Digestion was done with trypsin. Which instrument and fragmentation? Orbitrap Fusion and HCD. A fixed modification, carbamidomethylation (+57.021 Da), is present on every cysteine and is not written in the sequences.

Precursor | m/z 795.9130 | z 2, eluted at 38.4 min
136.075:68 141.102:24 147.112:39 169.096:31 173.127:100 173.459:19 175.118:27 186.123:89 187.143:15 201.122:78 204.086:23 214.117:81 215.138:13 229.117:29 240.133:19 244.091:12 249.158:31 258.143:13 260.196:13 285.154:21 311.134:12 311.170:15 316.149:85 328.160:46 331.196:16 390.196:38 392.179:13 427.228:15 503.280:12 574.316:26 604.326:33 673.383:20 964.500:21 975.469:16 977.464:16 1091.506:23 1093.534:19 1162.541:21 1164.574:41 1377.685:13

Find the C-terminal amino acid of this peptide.
The residue is lysine (K).

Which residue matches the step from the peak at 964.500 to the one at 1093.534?
The peaks are 129.034 apart, matching glutamate (E) with residue mass 129.043.

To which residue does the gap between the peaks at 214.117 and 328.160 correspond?
The interval measures 114.043 and matches asparagine (N), residue mass 114.043.

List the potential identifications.
NVNVAEYQVGQEIK, near certain, 99%

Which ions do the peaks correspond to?
136.075 imm Y, 147.112 y1+, 186.123 a2+, 214.117 b2+, 260.196 y2+, 285.154 int. NVA, 311.134 b3-NH3+, 328.160 b3+, 427.228 b4+, 574.316 y5+, 673.383 y6+, 964.500 y8+, 1093.534 y9+, 1164.574 y10+, 1377.685 y12+

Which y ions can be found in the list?
y1, y2, y5, y6, y8, y9, y10 and y12.

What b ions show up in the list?
b2, b3 and b4.

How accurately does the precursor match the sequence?
Theory gives m/z 795.9097; the error is then +4.1 ppm.

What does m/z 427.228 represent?
The peak at m/z 427.228 is assigned to b4+, which represents the first 4 residues (NVNV), charge 1+.